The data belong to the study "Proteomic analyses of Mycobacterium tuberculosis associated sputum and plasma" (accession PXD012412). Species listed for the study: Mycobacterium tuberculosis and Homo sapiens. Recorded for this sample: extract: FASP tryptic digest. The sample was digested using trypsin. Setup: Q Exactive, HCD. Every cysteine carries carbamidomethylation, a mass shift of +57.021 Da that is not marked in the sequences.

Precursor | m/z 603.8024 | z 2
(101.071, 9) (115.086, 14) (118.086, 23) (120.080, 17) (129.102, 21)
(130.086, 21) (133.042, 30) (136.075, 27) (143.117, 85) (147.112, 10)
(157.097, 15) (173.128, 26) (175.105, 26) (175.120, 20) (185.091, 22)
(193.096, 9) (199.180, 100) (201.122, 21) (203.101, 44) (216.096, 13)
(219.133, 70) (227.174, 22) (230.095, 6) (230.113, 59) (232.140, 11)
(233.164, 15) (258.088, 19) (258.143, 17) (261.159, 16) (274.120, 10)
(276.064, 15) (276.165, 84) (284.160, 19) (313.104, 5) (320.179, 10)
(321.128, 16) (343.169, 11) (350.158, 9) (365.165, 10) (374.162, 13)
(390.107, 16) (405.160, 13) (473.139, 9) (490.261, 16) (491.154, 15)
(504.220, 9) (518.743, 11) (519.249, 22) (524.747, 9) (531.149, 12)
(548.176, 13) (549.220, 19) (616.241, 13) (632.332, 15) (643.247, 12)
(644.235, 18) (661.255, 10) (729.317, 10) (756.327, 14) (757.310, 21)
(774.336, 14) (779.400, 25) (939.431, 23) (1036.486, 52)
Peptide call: IICDNTGITTV
Posterior probability: 0.99
Elemental formula: C50H87N13O19S; Monoisotopic mass: 1205.5962 Da; Precursor mass error: -4.9 ppm; Share of listed intensity explained: 26%; Bond coverage: 5 of 10; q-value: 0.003; Observed mass: 1205.590 Da; Peptide ends: one end was not made by the enzyme; Order taken from the database: C3-G7
Peak identities: a2 = 199.180, y2 = 219.133, imm(C(cam)) = 133.042, y1 = 118.086, b2 = 227.174, y2-H2O = 201.122, b7-NH3 = 757.310, int CDN = 390.107, int CDNT = 491.154, b7-H2O = 756.327, b7 = 774.336, y3 = 320.179